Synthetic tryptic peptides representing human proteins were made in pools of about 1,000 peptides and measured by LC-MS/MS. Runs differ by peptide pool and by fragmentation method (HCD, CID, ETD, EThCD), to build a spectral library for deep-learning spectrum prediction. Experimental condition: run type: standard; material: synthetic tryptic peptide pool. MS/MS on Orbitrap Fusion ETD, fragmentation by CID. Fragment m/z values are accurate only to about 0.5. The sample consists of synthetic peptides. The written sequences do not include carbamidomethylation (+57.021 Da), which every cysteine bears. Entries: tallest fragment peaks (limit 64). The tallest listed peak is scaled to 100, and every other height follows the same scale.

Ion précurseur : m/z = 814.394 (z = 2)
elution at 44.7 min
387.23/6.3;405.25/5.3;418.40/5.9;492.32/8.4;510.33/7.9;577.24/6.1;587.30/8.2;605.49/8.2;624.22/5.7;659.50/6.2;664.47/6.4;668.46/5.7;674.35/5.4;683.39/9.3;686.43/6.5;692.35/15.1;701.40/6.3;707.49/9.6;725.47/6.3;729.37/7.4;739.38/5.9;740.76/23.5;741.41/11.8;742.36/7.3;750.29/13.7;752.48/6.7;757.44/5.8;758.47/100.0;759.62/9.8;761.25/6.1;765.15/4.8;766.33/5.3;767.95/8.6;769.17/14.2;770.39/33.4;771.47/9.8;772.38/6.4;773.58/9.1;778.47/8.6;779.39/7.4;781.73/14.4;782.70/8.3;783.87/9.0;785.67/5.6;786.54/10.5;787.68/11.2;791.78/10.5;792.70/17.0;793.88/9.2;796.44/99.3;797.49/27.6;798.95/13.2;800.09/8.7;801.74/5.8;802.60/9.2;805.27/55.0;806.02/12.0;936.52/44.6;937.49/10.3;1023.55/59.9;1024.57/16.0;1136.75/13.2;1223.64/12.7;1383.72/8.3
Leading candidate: FPCSISPFSIESTR
Reliability: 0.99
Mods: only the fixed ones
Monoisotopic mass: 1626.7712 Da
Intensity explained: 30%
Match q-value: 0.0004
Precursor neutral mass: 1626.773 Da
Peak labels:
b_3-H2O	387.23
b_3	405.25
y_4 or b_4	492.32
a_5	577.24
b_5-H2O or y_5-H2O	587.30
y_5 or b_5	605.49
a_6	664.47
b_6 or y_6	692.35
p-H2O++	805.27
y_8	936.52
y_8 iso1	937.49
y_9	1023.55
y_9 iso1	1024.57
y_10 or b_10	1136.75
y_11	1223.64
y_12	1383.72